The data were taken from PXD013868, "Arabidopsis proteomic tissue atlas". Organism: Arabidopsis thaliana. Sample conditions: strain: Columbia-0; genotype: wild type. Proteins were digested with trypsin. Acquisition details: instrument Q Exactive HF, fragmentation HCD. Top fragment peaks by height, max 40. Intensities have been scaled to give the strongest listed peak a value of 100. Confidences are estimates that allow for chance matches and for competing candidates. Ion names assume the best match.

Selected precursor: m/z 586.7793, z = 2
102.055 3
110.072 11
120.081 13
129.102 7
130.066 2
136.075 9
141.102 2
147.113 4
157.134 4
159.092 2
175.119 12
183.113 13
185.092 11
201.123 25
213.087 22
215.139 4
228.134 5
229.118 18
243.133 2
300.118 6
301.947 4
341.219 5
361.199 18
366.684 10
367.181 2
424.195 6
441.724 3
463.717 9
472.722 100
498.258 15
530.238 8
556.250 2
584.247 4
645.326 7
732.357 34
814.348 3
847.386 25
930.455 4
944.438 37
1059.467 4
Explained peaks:
ion	m/z
y1	175.119
y2	361.199
y3	498.258
y4	645.326
y5	732.357
y5^2	366.684
y6	847.386
y6^2	424.195
y7	944.438
y7^2	472.722
y8	1059.467
y8^2	530.238
b2	229.118
y7-18^2	463.717
a2	201.123
int DP-28	185.092
int DP	213.087
int PDS	300.118
int PDSFH	584.247
immonium H	110.072
immonium F	120.081
immonium W	159.092
Hits:
- LDPDSFHWR, 99%
Modifications: none | Calculated monoisotopic mass: 1171.5411 Da | Error: +2.5 ppm | Matched intensity: 84% | Measured neutral mass: 1171.544 Da | Stretches of unproven order: none